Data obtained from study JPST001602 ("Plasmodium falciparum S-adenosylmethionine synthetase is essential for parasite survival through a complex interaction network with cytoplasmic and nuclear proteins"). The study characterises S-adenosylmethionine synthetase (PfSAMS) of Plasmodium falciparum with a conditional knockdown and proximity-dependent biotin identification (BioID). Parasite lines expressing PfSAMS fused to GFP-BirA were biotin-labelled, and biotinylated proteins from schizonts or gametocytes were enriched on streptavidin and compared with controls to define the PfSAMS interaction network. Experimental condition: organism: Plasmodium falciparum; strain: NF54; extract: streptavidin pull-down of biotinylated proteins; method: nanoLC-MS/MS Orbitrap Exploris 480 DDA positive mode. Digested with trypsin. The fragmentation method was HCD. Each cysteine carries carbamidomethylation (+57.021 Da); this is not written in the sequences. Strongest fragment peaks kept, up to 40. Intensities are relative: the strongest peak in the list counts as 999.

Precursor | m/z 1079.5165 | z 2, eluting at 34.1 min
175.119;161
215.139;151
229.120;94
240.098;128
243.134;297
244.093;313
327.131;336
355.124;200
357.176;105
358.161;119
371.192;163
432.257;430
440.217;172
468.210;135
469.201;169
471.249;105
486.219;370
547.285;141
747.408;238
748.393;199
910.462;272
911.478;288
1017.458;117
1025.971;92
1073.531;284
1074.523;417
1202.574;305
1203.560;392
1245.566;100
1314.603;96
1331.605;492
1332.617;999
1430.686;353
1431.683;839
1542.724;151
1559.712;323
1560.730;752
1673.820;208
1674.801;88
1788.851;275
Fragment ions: {"y_11": 1331.605, "y_4": 432.257, "b_4": 486.219, "y_12": 1430.686, "y_13": 1559.712, "int(QD)": 244.093, "y_10": 1202.574, "b_2": 243.134, "y_9": 1073.531, "y_8": 910.462, "y_7": 747.408, "b_4-17": 469.201, "b_3": 371.192, "y_1": 175.119, "a_2": 215.139, "y_5": 547.285, "b_4-18": 468.210, "int(DLE)": 358.161, "int(QDL)": 357.176, "int(LEVE)": 471.249, "y_11-17": 1314.603, "int(DL)": 229.120}
Peptide call: LEQDLEVEEYYSLDSGLR
Reliability: 99%
Molecular formula: C94H144N22O36; Calculated mass: 2157.0114 Da; Error: +3.3 ppm; Intensity explained: 47%; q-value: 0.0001; Order not fixed by the main ion series: L1-E2, S12-L13, S15-L17